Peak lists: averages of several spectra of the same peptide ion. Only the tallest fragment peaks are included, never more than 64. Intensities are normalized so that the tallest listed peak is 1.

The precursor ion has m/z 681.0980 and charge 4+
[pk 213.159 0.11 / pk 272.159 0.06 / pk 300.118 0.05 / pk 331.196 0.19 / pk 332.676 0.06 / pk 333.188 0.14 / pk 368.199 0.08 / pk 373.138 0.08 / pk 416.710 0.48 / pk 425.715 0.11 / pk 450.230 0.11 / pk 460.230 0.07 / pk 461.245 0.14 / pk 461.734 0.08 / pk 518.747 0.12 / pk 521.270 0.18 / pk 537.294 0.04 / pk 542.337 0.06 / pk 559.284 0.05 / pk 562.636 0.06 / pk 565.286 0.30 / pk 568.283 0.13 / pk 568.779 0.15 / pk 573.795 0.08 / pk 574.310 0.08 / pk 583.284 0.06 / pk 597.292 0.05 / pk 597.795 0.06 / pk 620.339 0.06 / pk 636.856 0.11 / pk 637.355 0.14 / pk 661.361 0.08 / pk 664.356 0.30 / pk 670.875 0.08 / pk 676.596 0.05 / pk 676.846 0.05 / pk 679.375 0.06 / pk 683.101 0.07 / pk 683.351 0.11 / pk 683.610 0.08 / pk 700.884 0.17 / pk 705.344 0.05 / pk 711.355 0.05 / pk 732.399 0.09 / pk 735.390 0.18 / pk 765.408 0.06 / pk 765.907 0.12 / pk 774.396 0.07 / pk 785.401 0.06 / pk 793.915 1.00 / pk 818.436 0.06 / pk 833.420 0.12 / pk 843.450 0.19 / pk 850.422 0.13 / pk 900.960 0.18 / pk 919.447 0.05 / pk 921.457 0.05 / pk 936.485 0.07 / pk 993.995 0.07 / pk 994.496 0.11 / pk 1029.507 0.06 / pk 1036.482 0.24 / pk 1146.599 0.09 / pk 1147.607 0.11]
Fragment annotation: 333.188 [y3], 461.245 [y4], 661.361 [y6], 732.399 [y7], 636.856 [y12 2+], 700.884 [y13 2+], 765.408 [y14 2+], 793.915 [y15 2+], 843.450 [y16 2+], 562.636 [y16 3+], 900.960 [y17 2+], 936.485 [y18 2+], 993.995 [y19 2+], 1029.507 [y20 2+], 565.286 [b5], 664.356 [b6], 332.676 [b6 2+], 735.390 [b7], 368.199 [b7 2+], 850.422 [b8], 425.715 [b8 2+], 921.457 [b9], 1036.482 [b10], 518.747 [b10 2+], 568.283 [b11 2+], 583.284 [b17 3+], 785.401 [y15-NH3 2+], 416.710 [b8-H2O 2+], 559.284 [b11-H2O 2+], 537.294 [a5], 676.596 [parent-H2O 4+], 676.846 [parent-NH3 4+], 272.159 [int. ASL], 373.138 [int. ADAD], 568.779 [b11 2+ isotope], 637.355 [y12 2+ isotope], 765.907 [y14 2+ isotope], 994.496 [y19 2+ isotope]
Top hit: RFGGFVADADVGEQAARLEASLQGTR (99%)
Modifications: none; Formula: C116H185N37O39; Calculated monoisotopic mass: 2720.3630 Da; Intensity explained: 72%; Bond coverage: 15 of 25; Order taken from the database: R1-F5, A15-R17, L18-E19, S21-L22, G24-R26

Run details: Source organism: Zea mays. Peptide fragmentation: CID.